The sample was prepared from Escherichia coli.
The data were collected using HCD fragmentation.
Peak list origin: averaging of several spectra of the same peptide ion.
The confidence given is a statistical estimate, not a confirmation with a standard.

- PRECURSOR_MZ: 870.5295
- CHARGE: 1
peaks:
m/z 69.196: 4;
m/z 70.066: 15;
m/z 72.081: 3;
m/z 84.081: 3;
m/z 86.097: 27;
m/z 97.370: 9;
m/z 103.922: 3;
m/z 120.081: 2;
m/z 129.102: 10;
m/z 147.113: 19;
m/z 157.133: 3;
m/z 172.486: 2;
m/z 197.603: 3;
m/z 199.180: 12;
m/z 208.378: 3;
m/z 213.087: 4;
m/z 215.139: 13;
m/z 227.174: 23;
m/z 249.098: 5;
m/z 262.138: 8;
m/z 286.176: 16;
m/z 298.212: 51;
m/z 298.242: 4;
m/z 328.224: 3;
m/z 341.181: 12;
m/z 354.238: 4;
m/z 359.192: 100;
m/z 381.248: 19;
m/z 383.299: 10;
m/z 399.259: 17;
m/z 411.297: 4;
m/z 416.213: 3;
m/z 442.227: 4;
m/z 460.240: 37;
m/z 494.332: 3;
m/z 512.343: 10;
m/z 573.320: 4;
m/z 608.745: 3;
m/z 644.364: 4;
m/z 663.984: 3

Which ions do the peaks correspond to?
70.066: immonium P, 84.081: immonium K-NH3, 86.097: immonium L/I, 129.102: y_1-H2O, 147.113: y_1, 199.180: a_2, 213.087: int. PD, 215.139: int. IT, 227.174: b_2, 262.138: y_2, 286.176: int. AIT, 298.212: b_3, 341.181: y_3-H2O, 359.192: y_3, 383.299: a_4, 399.259: int. LAIT, 411.297: b_4, 442.227: y_4-H2O, 460.240: y_4, 494.332: b_5-H2O, 512.343: b_5, 573.320: y_5, 644.364: y_6

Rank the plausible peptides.
LLAITPDK, probability 0.99

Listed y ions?
y1, y2, y3, y4, y5 and y6.

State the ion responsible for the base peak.
The peak at m/z 359.192 is y_3: the last 3 residues (PDK), charge 1+.

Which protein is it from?
Flagellar brake protein YcgR (ycgR, P76010), residues 43 to 50.

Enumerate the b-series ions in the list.
b2, b3, b4 and b5.